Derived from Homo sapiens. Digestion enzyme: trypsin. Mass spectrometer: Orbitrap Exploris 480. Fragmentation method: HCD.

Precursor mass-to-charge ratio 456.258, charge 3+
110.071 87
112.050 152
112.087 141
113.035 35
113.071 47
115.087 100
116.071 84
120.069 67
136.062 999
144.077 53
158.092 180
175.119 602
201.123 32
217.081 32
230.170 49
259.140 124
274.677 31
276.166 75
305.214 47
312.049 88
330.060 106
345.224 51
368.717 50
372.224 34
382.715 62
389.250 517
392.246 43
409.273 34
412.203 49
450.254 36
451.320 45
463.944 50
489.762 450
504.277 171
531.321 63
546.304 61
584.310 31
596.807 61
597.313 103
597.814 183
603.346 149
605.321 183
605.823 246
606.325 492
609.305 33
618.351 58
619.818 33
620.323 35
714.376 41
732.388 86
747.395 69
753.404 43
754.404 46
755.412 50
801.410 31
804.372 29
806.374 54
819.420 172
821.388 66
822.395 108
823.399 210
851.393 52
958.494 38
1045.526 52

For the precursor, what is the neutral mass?
The neutral mass is 1365.752 Da, from (m/z − 1.00728) × 3.

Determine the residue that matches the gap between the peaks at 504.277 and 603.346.
The residue matching the gap of 99.069 is valine (V), residue mass 99.068.

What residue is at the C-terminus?
Arginine (R)

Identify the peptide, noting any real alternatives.
(+304.21)-SRSEVDLTR
Confidence in the match: 99%

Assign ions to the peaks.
{"immonium R-NH3": 112.087, "y1-NH3": 158.092, "y1": 175.119, "SE internal": 217.081, "y2-NH3": 259.140, "b2++": 274.677, "y2": 276.166, "tag ion": 305.214, "y3-NH3": 372.224, "b4++": 382.715, "y3": 389.250, "b1": 392.246, "p-H2O+++": 450.254, "b6++": 489.762, "y4": 504.277, "b2-NH3": 531.321, "b7++": 546.304, "y5": 603.346, "b3-NH3": 618.351, "y6-H2O": 714.376, "y6": 732.388, "b4-NH3": 747.395, "y7-H2O": 801.410, "y7": 819.420, "y8-NH3": 958.494}